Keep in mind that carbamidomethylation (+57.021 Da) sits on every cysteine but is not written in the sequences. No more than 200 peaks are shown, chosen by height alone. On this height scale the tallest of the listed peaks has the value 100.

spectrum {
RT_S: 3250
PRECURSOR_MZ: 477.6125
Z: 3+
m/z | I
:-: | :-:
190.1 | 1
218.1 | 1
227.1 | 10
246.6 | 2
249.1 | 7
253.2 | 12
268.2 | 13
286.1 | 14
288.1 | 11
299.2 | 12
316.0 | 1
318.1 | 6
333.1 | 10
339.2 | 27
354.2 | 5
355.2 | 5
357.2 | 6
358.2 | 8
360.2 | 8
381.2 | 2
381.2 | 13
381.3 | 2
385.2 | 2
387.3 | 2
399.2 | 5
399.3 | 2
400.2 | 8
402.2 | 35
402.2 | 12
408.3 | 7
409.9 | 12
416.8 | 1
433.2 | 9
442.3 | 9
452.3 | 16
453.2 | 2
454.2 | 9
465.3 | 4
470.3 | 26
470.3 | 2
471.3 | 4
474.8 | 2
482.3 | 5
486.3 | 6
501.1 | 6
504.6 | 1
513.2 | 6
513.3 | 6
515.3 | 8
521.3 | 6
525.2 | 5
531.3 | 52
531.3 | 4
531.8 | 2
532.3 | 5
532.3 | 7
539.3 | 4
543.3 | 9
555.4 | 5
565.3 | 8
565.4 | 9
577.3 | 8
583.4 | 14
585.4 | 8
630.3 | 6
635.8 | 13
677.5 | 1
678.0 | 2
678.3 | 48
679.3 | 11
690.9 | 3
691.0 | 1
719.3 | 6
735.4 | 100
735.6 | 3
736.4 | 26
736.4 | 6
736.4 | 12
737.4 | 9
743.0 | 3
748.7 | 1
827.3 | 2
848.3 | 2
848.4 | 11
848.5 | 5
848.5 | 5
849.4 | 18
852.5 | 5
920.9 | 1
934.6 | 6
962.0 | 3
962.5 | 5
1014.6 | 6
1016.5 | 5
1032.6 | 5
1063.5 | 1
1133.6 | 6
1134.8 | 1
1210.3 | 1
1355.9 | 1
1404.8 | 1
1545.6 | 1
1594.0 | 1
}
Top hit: LALTALLGFEVQR
Conf.: very high, 99%
PTMs: none | Theoretical neutral mass: 1429.8293 Da | Mass error: -9.5 ppm | Order taken from the database: L1-L3, V11-R13
Marked peaks:
402.2,y3
531.3,y4
678.3,y5
735.4,y6
848.4,y7
1032.6,y9
1133.6,y10
399.2,b4
470.3,b5
583.4,b6
515.3,b10^2+
286.1,y2-NH3
513.2,y4-H2O
1014.6,y9-H2O
381.2,b4-H2O
452.3,b5-H2O
453.2,b5-H2O iso1
679.3,y5 iso1
1134.8,y10 iso1

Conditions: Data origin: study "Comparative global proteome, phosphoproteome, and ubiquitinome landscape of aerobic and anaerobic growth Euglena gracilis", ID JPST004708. The biological source of the sample is Euglena gracilis. The sample: strain: NIES-48; material: cells; treatment: anaerobic (sealed, dark, no shaking, 2 days); medium: nitrogen-free modified Cramer-Myers medium pH 3.5; extract: K-epsilon-GG ubiquitin remnant peptide enrichment; method: timsTOF HT, 60 min gradient, DDA. Digestion of the proteins employed trypsin. The fragment scans are low resolution (about ±0.5 m/z).